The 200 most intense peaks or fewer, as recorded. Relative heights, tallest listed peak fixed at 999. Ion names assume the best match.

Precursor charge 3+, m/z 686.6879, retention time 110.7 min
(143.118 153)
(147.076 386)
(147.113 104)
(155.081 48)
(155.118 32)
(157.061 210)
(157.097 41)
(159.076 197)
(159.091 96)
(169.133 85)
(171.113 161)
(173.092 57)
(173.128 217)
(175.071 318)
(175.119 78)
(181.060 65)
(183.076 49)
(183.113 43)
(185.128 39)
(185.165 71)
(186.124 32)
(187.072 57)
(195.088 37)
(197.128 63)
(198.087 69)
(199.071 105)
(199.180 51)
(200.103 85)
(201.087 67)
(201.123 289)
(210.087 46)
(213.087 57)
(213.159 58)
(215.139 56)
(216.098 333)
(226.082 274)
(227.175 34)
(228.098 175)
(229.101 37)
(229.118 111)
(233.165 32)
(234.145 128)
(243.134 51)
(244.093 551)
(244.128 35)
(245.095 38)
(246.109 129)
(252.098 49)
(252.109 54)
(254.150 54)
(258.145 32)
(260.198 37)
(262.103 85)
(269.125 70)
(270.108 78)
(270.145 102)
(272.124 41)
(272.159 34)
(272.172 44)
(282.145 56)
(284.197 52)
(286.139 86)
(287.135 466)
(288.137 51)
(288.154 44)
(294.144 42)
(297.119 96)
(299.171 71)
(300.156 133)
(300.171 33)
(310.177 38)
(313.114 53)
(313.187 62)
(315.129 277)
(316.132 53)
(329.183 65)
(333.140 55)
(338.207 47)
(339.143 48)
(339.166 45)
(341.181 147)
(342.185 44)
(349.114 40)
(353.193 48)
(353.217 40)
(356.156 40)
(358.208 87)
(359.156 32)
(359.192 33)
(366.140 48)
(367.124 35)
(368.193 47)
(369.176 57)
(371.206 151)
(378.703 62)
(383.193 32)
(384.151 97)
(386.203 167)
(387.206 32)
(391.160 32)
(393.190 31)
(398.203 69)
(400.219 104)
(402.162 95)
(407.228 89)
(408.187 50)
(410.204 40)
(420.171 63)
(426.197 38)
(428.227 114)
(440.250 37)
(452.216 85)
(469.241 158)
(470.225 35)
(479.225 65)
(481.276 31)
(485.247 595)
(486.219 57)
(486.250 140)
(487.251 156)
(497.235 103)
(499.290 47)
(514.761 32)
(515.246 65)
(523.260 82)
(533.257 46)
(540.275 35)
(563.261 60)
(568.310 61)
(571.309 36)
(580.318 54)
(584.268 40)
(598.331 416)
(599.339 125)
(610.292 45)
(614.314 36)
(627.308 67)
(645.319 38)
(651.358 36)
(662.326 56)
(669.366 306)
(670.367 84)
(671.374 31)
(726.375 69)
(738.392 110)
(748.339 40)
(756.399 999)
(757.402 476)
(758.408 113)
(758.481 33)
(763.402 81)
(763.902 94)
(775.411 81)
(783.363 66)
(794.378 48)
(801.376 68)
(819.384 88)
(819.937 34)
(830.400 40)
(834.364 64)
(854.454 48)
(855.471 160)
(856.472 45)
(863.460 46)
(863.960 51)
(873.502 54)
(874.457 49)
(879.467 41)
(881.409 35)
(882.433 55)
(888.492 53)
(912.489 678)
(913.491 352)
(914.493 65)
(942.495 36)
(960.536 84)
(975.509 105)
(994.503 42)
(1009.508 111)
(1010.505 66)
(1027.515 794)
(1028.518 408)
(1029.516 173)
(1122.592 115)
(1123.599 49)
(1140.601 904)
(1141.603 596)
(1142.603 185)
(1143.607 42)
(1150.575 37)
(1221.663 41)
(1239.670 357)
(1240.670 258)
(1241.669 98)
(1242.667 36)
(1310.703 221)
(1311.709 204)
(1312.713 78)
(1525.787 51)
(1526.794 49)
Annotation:
- 147.113: y1 +K
- 234.145: y2 +S
- 371.206: y3 +H
- 428.227: y4 +G
- 485.247: y5 +G
- 598.331: y6 +L
- 669.366: y7 +A
- 756.399: y8 +S
- 378.703: y8^2
- 855.471: y9 +V
- 912.489: y10 +G
- 1027.515: y11 +D
- 1140.601: y12 +L
- 1239.670: y13 +V
- 1310.703: y14 +A
- 1525.787: y16 +SQ
- 763.402: y16^2
- 819.937: y17^2 +L
- 863.460: y18^2 +S
- 942.495: y20^2 +SA
- 175.071: b2 +SS
- 262.103: b3 +S
- 333.140: b4 +A
- 420.171: b5 +S
- 533.257: b6 +L
- 748.339: b8 +SQ
- 819.384: b9 +A
- 353.193: y3-18
- 580.318: y6-18
- 651.358: y7-18
- 738.392: y8-18
- 1009.508: y11-18
- 1122.592: y12-18
- 1221.663: y13-18
- 854.454: y18-18^2
- 157.061: b2-18
- 244.093: b3-18
- 315.129: b4-18
- 402.162: b5-18
- 515.246: b6-18
- 801.376: b9-18
- 147.076: a2
- 143.118: internal AV-28
- 157.097: internal GV
- 159.076: internal SA
- 171.113: internal AV
- 173.128: internal SL-28
- 183.113: internal SL-18
- 185.128: internal AL
- 185.165: internal VL-28
- 195.088: internal GH
- 198.087: internal SQ-18
- 200.103: internal QA
- 201.123: internal SL
- 213.159: internal VL
- 216.098: internal SQ
- 228.098: internal SSA-18
- 229.118: internal LD
- 244.128: internal GVS
- 246.109: internal SSA
- 252.109: internal GGH
- 254.150: internal ASL-18
- 258.145: internal VSA
- 269.125: internal SQA-18
- 270.145: internal SLS-18
- 272.124: internal DGV
- 272.159: internal ASL
- 284.197: internal AVL
- 286.139: internal LDG
- 287.135: internal SQA
- 288.154: internal SLS
- 299.171: internal QAV
- 329.183: internal LSQ
- 339.143: internal GGHS
- 359.156: internal DGVS
- 359.192: internal SASL
- 386.203: internal SQAV
- 400.219: internal LSQA
- 229.101: internal SSA-18 13C
- 245.095: b3-18 13C
- 288.137: internal SQA 13C
- 300.171: internal QAV 13C
- 316.132: b4-18 13C
- 387.206: internal SQAV 13C
- 486.250: y5 13C
- 599.339: y6 13C
- 670.367: y7 13C
- 671.374: y7 13C2
- 757.402: y8 13C
- 758.408: y8 13C2
- 763.902: y16^2 13C
- 856.472: y9 13C
- 863.960: y18^2 13C
- 913.491: y10 13C
- 914.493: y10 13C2
- 1010.505: y11-18 13C
- 1028.518: y11 13C
- 1029.516: y11 13C2
- 1123.599: y12-18 13C
- 1141.603: y12 13C
- 1142.603: y12 13C2
- 1143.607: y12 13C3
- 1240.670: y13 13C
- 1241.669: y13 13C2
- 1242.667: y13 13C3
- 1311.709: y14 13C
- 1312.713: y14 13C2
- 1526.794: y16 13C
First choice: SSSASLSQAVLDGVSALGGHSK
Confidence in the match: 99%
Formula: C85H144N26O33; Calculated monoisotopic mass: 2057.0389 Da; Precursor error: +1.4 ppm; Explained intensity: 75%; Backbone bonds with an ion: 19 of 21; Species: Dicentrarchus labrax; Observed mass: 2057.042 Da

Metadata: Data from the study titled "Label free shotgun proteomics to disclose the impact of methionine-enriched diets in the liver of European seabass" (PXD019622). Organism of origin: Dicentrarchus labrax. Conditions of this sample: material: liver; time: 85 days of feeding. Digestion enzyme: trypsin. The mass spectrometer used for acquisition was Q Exactive.